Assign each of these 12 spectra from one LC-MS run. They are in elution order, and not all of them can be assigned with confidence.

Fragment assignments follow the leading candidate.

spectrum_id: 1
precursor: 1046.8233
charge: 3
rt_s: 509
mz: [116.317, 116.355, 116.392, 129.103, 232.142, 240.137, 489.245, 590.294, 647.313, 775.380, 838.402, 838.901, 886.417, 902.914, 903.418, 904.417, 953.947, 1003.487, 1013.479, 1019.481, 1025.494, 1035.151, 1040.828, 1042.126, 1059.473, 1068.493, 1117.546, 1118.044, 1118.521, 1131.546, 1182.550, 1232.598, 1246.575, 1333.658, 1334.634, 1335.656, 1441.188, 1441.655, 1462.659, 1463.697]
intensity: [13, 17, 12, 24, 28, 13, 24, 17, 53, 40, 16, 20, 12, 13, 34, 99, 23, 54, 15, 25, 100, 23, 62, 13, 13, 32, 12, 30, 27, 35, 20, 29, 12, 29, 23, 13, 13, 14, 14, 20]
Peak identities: 232.142: y2 +GR; 489.245: y5 +GAE; 590.294: y6 +T; 647.313: y7 +G; 775.380: y8 +Q; 904.417: y9 +E; 1003.487: y10 +V; 1131.546: y11 +Q; 1232.598: y12 +T; 1333.658: y13 +T; 1462.659: y14 +E; 1441.188: y29 2+; 838.901: b17 2+; 903.418: b18 2+ +E; 953.947: b19 2+ +T; 1068.493: b21 2+ +TQ; 1118.044: b22 2+ +V; 1182.550: b23 2+ +E; 1246.575: b24 2+ +Q; 886.417: y9-H2O; 240.137: b2-H2O; 1059.473: b21-H2O 2+; 1025.494: precursor-CH4SO 3+; 1040.828: precursor-H2O 3+
Sequence: KEAGQAQM(+15.99)N(+0.98)KGAGTSAEETTQVEQGTGAEGR (doubtful, 25%); or KEAGQ(+0.98)AQM(+15.99)NKGAGTSAEETTQVEQGTGAEGR (doubtful, 20%); or KEAGQAQ(+0.98)M(+15.99)NKGAGTSAEETTQVEQGTGAEGR (doubtful, 20%); or KEAGQAQM(+15.99)NKGAGTSAEETTQVEQGTGAEGR selected as M+1 (doubtful, 15%)
Observed mass: 3137.448 Da

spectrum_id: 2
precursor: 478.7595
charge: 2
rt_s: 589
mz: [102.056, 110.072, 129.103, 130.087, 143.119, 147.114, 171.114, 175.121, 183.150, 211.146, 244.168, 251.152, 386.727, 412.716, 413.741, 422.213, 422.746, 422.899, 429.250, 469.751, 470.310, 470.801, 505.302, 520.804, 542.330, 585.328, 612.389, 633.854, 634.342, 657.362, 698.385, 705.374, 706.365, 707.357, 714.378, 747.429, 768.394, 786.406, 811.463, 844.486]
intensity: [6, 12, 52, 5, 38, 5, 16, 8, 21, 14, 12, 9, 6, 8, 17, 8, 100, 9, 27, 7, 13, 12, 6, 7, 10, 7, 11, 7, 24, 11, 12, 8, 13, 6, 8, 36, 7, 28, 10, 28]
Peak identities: 147.114: y1 +K; 429.250: y4 +PQG; 542.330: y5 +L; 657.362: y6 +D; 786.406: y7 +E; 171.114: b2 +AV; 129.103: y1-H2O; 130.087: y1-NH3; 768.394: y7-H2O; 143.119: a2; 469.751: precursor-H2O 2+; 102.056: Imm-E
Sequence: AVEDLPQGK (confident, 99%)
Monoisotopic mass: 955.4975 Da; Observed mass: 955.504 Da

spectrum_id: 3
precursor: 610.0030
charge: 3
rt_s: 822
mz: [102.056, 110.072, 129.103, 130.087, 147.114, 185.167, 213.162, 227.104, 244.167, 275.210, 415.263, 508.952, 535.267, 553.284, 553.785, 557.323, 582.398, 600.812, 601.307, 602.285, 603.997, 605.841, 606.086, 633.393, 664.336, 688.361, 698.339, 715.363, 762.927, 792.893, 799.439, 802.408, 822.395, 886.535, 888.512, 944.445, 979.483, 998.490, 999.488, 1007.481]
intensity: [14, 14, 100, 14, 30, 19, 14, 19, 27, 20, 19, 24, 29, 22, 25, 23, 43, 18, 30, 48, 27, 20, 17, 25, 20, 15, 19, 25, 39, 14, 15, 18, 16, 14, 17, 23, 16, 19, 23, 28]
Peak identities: 147.114: y1 +K; 633.393: y6; 415.263: y8 2+ +PV; 886.535: y9 +G; 602.285: b5; 715.363: b6 +I; 998.490: b9 +PEG; 129.103: y1-H2O; 130.087: y1-NH3; 698.339: b6-NH3; 603.997: precursor-NH3 3+; 102.056: Imm-E; 999.488: b9 13C
Sequence: QAMRDIPEGPVTAKVSK selected as M+1 (fairly confident, 90%)
Monoisotopic mass: 1825.9720 Da; Observed mass: 1826.987 Da (M+1 peak)

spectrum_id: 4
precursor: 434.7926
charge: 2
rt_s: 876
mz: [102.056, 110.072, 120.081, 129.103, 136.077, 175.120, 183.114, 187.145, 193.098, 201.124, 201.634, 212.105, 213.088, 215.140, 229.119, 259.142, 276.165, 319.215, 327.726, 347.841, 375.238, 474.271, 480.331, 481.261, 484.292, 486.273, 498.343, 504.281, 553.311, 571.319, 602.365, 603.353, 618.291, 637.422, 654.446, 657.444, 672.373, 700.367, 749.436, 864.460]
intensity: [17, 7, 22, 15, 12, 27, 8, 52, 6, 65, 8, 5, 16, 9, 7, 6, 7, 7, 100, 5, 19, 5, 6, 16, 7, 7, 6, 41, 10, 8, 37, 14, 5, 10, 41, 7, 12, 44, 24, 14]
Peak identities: nothing assigned
Sequence: unassigned
Observed mass: 867.571 Da

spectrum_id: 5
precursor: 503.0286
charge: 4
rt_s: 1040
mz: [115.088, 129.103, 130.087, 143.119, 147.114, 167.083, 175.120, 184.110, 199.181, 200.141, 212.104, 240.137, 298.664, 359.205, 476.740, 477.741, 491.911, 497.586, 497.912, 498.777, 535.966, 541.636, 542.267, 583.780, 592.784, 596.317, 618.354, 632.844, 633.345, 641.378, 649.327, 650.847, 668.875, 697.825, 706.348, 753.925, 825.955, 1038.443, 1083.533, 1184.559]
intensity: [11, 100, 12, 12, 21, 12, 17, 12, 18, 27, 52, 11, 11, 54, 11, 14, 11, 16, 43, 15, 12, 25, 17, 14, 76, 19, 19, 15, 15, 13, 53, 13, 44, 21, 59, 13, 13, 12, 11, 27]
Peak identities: 175.120: y1 +R; 359.205: y3 +PS; 596.317: y6 +GT(-18.01)P; 298.664: y6 2+; 618.354: y11 2+; 668.875: y12 2+ +T; 753.925: y14 2+ +GL; 650.847: b12 2+; 825.955: b16 2+; 240.137: b2-H2O; 542.267: b6-H2O; 498.777: precursor-NH3 4+
Sequence: KETGSGLTQRLELGT(-18.01)PPSR (doubtful, 35%)
Observed mass: 2008.085 Da

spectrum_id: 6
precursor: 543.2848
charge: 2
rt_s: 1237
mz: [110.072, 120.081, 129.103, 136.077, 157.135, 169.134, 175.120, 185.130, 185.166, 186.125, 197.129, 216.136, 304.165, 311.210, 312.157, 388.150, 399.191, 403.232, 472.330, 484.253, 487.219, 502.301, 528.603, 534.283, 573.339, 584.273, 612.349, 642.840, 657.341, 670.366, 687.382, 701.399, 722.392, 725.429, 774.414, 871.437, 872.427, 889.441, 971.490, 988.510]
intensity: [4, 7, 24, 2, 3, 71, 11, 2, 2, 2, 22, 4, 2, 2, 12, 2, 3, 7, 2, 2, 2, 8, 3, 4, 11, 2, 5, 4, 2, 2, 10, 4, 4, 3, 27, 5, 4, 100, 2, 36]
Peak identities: 175.120: y1 +R; 304.165: y2 +E; 403.232: y3 +V; 502.301: y4 +V; 573.339: y5 +A; 687.382: y6 +N; 774.414: y7 +S; 889.441: y8 +D; 988.510: y9 +V; 197.129: b2 +PV; 312.157: b3 +D; 399.191: b4 +S; 584.273: b6 +NA; 871.437: y8-H2O; 971.490: y9-NH3; 169.134: a2; 534.283: precursor-H2O 2+; 388.150: int DSNA
Sequence: PVDSNAVVER (confident, 99%)
Monoisotopic mass: 1084.5513 Da; Observed mass: 1084.555 Da

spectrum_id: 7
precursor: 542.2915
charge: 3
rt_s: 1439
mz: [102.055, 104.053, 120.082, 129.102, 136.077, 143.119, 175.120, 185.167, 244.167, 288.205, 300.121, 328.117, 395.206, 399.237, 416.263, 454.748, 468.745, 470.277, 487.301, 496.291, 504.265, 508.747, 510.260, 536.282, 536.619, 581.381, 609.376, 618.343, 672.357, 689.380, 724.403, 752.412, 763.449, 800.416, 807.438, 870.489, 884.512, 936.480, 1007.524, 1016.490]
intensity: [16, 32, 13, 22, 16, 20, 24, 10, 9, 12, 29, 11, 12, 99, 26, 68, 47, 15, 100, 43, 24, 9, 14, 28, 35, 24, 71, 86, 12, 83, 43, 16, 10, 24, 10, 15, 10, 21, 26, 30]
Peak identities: 175.120: y1 +R; 288.205: y2 +I; 416.263: y3 +Q; 487.301: y4 +A; 618.343: y5 +M; 689.380: y6 +A; 800.416: y7 +E(-18.01); 1016.490: y9 +DT; 508.747: y9 2+; 399.237: b3 +RIE; 496.291: b4 +P; 609.376: b5 +L; 724.403: b6 +D; 936.480: b8 +TE(-18.01); 468.745: b8 2+; 1007.524: b9 +A; 504.265: b9 2+; 470.277: y4-NH3; 672.357: y6-NH3; 807.438: b7-H2O; 581.381: a5; 536.282: precursor-H2O 3+; 536.619: precursor-NH3 3+; 328.117: int DTE(-18.01); 102.055: Imm-E; 104.053: Imm-M
Sequence: RIEPLDTE(-18.01)AMAQIR (tentative, 50%); or RIEPLDT(-18.01)EAMAQIR (tentative, 40%)
The fragments leave the site open.
Observed mass: 1623.853 Da

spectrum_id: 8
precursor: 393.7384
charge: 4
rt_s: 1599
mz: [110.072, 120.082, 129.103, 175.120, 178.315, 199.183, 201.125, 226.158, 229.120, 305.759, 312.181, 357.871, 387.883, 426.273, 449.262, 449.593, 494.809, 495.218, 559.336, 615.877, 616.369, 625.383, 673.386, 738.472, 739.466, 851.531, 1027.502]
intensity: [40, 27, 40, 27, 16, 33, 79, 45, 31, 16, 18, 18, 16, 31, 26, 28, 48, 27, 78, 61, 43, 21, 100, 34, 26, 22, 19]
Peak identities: nothing assigned
Sequence: unknown
Observed mass: 1570.924 Da

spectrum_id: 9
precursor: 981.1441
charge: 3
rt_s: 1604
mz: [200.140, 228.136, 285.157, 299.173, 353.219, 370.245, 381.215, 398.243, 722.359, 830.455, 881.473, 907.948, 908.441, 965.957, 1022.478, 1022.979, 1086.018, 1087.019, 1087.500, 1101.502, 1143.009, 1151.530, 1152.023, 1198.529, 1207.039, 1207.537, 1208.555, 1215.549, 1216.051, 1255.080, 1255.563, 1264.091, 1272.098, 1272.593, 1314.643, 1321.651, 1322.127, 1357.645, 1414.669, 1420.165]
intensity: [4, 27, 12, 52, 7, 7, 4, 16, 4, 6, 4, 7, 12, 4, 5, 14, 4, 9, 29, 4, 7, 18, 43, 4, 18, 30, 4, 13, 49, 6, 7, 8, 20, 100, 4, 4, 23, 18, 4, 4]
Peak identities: 722.359: y11 2+; 907.948: y14 2+ +ELE; 1022.979: y16 2+ +N(+0.98)D; 1087.500: y17 2+ +E; 1152.023: y18 2+ +E; 1216.051: y19 2+ +Q; 1272.593: y20 2+ +L; 1322.127: y21 2+ +V; 1357.645: y22 2+ +A; 1414.669: y23 2+ +N; 228.136: b2 +IN; 299.173: b3 +A; 398.243: b4 +V; 1143.009: y18-H2O 2+; 1207.039: y19-H2O 2+; 1207.537: y19-NH3 2+; 1264.091: y20-NH3 2+; 381.215: b4-NH3; 200.140: a2; 285.157: int NAV; 908.441: y14 2+ 13C
Sequence: INAVLQEEN(+0.98)DELEQENRELQQENR (tentative, 40%); or INAVLQEENDELEQEN(+0.98)RELQQENR (doubtful, 10%); or INAVLQEENDELEQ(+0.98)ENRELQQENR (doubtful, 5%); or INAVLQEENDELEQENRELQQ(+0.98)ENR (doubtful, 5%)
The fragments leave the site open.
Observed mass: 2940.410 Da

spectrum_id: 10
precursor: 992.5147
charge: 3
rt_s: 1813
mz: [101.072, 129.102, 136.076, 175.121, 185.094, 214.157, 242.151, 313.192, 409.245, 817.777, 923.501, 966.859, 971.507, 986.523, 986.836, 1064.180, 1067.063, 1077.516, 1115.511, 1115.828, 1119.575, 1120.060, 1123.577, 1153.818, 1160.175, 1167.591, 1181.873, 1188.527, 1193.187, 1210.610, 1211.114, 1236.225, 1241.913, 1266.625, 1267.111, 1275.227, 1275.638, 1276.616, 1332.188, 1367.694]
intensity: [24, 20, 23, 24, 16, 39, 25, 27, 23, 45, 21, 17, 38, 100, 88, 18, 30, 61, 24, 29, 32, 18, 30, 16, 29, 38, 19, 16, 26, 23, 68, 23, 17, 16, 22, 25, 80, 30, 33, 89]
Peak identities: 175.121: y1 +R; 923.501: y16 2+; 1067.063: y19 2+ +GTE; 1167.591: y21 2+ +SN; 1211.114: y22 2+ +S; 1275.638: y23 2+ +E; 1332.188: y24 2+ +I; 1367.694: y25 2+ +A; 242.151: b2 +QL; 313.192: b3 +A; 1266.625: y23-H2O 2+; 1267.111: y23-NH3 2+; 409.245: b4-NH3; 101.072: a1; 214.157: a2; 986.523: precursor-H2O 3+; 986.836: precursor-NH3 3+
Sequence: QLAIESSNGTETGSDRTQ(+0.98)IVTELQQLR (doubtful, 35%); or QLAIESSNGTETGSDRTQIVTELQQ(+0.98)LR (doubtful, 25%); or QLAIESSNGTETGSDRTQIVTELQ(+0.98)QLR (doubtful, 25%)
The fragments leave the site open.
Observed mass: 2974.522 Da

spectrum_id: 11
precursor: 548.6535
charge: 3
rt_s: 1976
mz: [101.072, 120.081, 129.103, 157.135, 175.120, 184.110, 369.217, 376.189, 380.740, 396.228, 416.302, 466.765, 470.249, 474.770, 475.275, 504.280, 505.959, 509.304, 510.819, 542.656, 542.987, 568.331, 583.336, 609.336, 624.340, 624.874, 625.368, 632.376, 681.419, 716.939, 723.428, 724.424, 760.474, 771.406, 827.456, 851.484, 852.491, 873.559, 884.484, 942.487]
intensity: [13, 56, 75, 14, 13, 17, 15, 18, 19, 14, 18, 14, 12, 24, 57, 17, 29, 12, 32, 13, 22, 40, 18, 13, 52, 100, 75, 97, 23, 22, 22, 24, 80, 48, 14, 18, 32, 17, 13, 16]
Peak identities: 416.302: y3 +IRK; 632.376: y5 +SE; 760.474: y6 +K; 380.740: y6 2+; 873.559: y7 +I; 510.819: y8 2+ +F; 568.331: y9 2+ +D; 624.874: y10 2+ +L; 681.419: y11 2+ +I; 716.939: y12 2+ +A; 396.228: b4; 624.340: b6 +LD; 771.406: b7 +F; 129.103: y1-H2O; 101.072: a1; 184.110: a2; 542.656: precursor-H2O 3+; 542.987: precursor-NH3 3+; 376.189: int LDF; 120.081: Imm-F
Sequence: QT(-18.01)AILDFIKSEIRK (fairly confident, 85%)
Monoisotopic mass: 1642.9406 Da; Observed mass: 1642.939 Da

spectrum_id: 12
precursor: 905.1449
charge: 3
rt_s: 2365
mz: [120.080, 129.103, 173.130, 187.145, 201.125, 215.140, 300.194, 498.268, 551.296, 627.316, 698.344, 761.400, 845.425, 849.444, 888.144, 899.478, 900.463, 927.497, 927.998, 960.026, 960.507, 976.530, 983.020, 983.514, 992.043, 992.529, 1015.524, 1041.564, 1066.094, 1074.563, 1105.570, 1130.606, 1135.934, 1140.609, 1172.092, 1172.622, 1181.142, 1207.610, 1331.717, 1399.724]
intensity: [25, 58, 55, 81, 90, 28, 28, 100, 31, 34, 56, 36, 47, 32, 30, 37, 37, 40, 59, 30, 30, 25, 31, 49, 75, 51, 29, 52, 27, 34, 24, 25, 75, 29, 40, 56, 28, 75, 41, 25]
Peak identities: 551.296: y5; 849.444: y16 2+; 927.497: y18 2+ +GV; 1041.564: y20 2+ +VQ(+0.98); 1172.092: y22 2+ +NM(+15.99); 1207.610: y23 2+ +A; 201.125: b2 +SL; 300.194: b3 +V; 983.020: y19-H2O 2+; 983.514: y19-NH3 2+; 173.130: a2; 120.080: Imm-F; 927.998: y18 2+ 13C
Sequence: SLVANM(+15.99)VQ(+0.98)GVTDGFSKGLELVGVGYR (doubtful, 35%); or SLVANM(+15.99)VQGVTDGFSKGLELVGVGYR selected as M+1 (doubtful, 30%); or SLVAN(+0.98)M(+15.99)VQGVTDGFSKGLELVGVGYR (doubtful, 10%)
Observed mass: 2712.413 Da

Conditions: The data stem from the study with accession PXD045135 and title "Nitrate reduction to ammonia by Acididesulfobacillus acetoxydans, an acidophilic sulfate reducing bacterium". Sample origin: Acididesulfobacillus acetoxydans. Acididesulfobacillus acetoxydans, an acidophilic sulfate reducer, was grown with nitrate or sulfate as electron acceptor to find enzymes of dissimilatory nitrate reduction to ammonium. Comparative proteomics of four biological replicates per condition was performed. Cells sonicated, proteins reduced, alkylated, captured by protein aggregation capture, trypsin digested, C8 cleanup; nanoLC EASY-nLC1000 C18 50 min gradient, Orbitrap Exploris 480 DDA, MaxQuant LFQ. The sample: strain: DSM 29876; material: cells; medium: anoxic basal medium with glycerol and yeast extract; time: mid-exponential phase; treatment: sulfate as electron acceptor (20 mM sulfate). Enzyme: trypsin. Mass spectrometer: Orbitrap Exploris 480. Fragmentation method: HCD.